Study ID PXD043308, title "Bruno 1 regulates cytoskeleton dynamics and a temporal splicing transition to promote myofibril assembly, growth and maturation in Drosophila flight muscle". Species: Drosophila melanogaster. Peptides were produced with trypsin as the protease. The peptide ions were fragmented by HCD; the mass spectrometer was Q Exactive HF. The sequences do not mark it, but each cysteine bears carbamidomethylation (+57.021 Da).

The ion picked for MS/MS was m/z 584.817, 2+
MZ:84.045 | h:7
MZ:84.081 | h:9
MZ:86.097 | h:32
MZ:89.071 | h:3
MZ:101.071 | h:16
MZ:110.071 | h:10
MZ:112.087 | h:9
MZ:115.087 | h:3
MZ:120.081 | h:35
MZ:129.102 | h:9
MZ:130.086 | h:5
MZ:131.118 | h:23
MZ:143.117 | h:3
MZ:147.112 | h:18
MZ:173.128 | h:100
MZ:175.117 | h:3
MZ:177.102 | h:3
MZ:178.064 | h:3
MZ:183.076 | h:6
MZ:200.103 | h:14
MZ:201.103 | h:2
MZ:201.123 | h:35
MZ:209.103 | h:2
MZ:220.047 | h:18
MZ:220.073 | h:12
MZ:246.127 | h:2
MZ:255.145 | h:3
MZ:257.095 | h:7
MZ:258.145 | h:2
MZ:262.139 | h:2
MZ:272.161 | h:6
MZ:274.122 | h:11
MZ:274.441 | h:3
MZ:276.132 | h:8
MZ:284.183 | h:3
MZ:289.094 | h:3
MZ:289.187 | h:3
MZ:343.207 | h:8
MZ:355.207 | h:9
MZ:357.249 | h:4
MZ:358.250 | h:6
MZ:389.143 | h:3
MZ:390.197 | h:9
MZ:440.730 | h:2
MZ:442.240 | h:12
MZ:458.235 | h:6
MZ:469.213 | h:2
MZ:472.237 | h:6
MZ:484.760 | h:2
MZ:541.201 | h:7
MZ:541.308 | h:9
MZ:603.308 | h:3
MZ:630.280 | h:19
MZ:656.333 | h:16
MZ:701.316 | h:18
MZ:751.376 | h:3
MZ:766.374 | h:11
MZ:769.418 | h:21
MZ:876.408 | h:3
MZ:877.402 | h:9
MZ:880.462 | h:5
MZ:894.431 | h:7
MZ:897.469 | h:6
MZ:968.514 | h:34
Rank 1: TVAQLDVSHAK
Probability: 99%
Modified residues: none; Elemental formula: C50H85N15O17; Theoretical neutral mass: 1167.6248 Da; Explained intensity: 56%; Bonds covered: 8 of 10; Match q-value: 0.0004; Protein: Isochorismatase domain-containing protein 1 (Dmel\CG3663, Q9W127); Species: Drosophila melanogaster; Precursor neutral mass: 1167.619 Da
Assigned peaks: 173.128 -> a2, 201.123 -> b2, 968.514 -> y9, 86.097 -> immonium L/I, 769.418 -> y7, 147.112 -> y1, 101.071 -> immonium Q, 656.333 -> y6, 200.103 -> int. AQ, 442.240 -> y4, 110.071 -> immonium H, 541.308 -> y5, 129.102 -> y1-H2O, 355.207 -> y3, 84.081 -> immonium K-NH3, 84.045 -> immonium Q-NH3, 272.161 -> b3, 897.469 -> y8, 130.086 -> y1-NH3, 440.730 -> y8-NH3²⁺, 209.103 -> int. HA, 484.760 -> y9²⁺